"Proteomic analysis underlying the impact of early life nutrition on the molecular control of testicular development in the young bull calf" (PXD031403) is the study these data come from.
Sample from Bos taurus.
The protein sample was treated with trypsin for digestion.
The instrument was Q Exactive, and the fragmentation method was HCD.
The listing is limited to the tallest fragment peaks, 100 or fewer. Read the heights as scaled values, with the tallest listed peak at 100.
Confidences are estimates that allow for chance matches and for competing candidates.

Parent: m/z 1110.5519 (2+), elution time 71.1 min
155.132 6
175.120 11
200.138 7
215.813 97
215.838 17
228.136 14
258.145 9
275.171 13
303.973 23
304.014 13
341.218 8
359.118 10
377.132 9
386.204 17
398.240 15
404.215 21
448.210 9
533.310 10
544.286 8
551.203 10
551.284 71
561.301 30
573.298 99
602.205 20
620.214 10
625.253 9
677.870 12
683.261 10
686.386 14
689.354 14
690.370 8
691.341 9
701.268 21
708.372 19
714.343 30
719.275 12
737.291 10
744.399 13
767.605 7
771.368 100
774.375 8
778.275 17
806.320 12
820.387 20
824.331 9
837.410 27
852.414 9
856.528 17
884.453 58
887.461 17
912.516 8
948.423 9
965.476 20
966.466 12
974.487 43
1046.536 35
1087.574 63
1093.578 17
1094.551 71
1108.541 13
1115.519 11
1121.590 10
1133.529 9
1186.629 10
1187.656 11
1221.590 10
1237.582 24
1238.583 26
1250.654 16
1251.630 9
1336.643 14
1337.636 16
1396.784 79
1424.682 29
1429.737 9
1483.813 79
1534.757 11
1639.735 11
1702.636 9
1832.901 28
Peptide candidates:
  SSDSSSSVSPLVLSSNLPTNNK [90%]
Modified residues: none
Elemental formula: C91H154N26O38
Error: -1.1 ppm
Cleavages seen: 10 of 21
Protein match: Ashwin (A2VDP0)
Precursor neutral mass: 2219.089 Da
Order not fixed by the main ion series: S1-S4, S7-V8, P10-L11, S15-N16, P18-K22
Annotation: 359.118 is b4-H2O, 377.132 is b4, 551.203 is b6, 573.298 is y5, 620.214 is b7-H2O, 686.386 is y6, 690.370 is y13-NH3++, 719.275 is b8-H2O, 737.291 is b8, 806.320 is b9-H2O, 824.331 is b9, 887.461 is y8, 974.487 is y9, 1087.574 is y10, 1115.519 is b12-H2O, 1133.529 is b12, 1186.629 is y11, 1396.784 is y13, 1483.813 is y14